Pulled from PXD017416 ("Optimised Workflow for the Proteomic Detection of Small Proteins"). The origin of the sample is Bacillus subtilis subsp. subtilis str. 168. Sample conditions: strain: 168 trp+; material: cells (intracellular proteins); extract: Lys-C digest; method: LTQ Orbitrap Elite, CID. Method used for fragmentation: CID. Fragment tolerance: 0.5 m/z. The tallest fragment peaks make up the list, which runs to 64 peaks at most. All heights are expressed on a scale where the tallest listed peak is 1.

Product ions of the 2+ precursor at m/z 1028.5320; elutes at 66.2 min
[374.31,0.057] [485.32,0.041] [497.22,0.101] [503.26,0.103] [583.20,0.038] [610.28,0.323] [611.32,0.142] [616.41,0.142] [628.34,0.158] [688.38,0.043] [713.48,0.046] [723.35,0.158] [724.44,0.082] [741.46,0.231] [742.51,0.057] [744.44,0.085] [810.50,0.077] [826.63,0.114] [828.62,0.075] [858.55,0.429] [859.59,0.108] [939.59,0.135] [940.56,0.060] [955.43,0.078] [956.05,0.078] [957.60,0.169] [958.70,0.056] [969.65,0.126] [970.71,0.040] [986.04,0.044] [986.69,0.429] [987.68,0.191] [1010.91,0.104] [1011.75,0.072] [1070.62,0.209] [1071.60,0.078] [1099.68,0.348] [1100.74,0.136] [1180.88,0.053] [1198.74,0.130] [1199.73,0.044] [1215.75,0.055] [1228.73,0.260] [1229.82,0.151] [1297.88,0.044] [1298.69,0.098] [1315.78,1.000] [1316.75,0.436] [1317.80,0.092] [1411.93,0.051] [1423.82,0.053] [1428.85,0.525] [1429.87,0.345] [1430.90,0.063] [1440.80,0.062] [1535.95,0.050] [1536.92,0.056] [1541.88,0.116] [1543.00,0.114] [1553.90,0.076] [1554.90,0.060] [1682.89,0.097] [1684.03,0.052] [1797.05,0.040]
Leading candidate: EGAEQIISEIQNQLQ(deam)NLK [90%]; or EGAEQIISEIQNQLQN(deam)LK [5%]
The doubt is over which residue is modified.
Modified residues: deamidation on Q15
Elemental formula: C87H146N24O33
Theoretical neutral mass: 2055.0484 Da
Bond coverage: 12 of 17
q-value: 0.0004
Protein match: Transition state regulatory protein AbrB (abrB, P08874)
Neutral mass: 2055.049 Da
Peak assignments (best match):
[374.31,0.057] [y(3)] [485.32,0.041] [y(4)-18] [497.22,0.101] [b(5)-18] [503.26,0.103] [y(4)] [583.20,0.038] [?] [610.28,0.323] [b(6)-18] [611.32,0.142] [?] [616.41,0.142] [y(5)] [628.34,0.158] [b(6)] [688.38,0.043] [?] [713.48,0.046] [a(7)] [723.35,0.158] [b(7)-18] [724.44,0.082] [?] [741.46,0.231] [b(7)] [742.51,0.057] [b(7)+i] [744.44,0.085] [y(6)] [810.50,0.077] [b(8)-18] [826.63,0.114] [y(14)-18(2+)] [828.62,0.075] [b(8)] [858.55,0.429] [y(7)] [859.59,0.108] [y(7)+i] [939.59,0.135] [b(9)-18] [940.56,0.060] [?] [955.43,0.078] [?] [956.05,0.078] [?] [957.60,0.169] [b(9)] [958.70,0.056] [b(9)+i] [969.65,0.126] [y(8)-17] [970.71,0.040] [y(8)-17+i] [986.04,0.044] [?] [986.69,0.429] [y(8)] [987.68,0.191] [y(8)+i] [1010.91,0.104] [?] [1011.75,0.072] [?] [1070.62,0.209] [b(10)] [1071.60,0.078] [b(10)+i] [1099.68,0.348] [y(9)] [1100.74,0.136] [y(9)+i] [1180.88,0.053] [?] [1198.74,0.130] [b(11)] [1199.73,0.044] [b(11)+i] [1215.75,0.055] [?] [1228.73,0.260] [y(10)] [1229.82,0.151] [y(10)+i] [1297.88,0.044] [y(11)-18] [1298.69,0.098] [y(11)-17] [1315.78,1.000] [y(11)] [1316.75,0.436] [y(11)+i] [1317.80,0.092] [?] [1411.93,0.051] [y(12)-17] [1423.82,0.053] [b(13)-17] [1428.85,0.525] [y(12)] [1429.87,0.345] [y(12)+i] [1430.90,0.063] [?] [1440.80,0.062] [b(13)] [1535.95,0.050] [b(14)-18] [1536.92,0.056] [b(14)-17] [1541.88,0.116] [y(13)] [1543.00,0.114] [y(13)+i] [1553.90,0.076] [b(14)] [1554.90,0.060] [b(14)+i] [1682.89,0.097] [b(15)] [1684.03,0.052] [b(15)+i] [1797.05,0.040] [b(16)]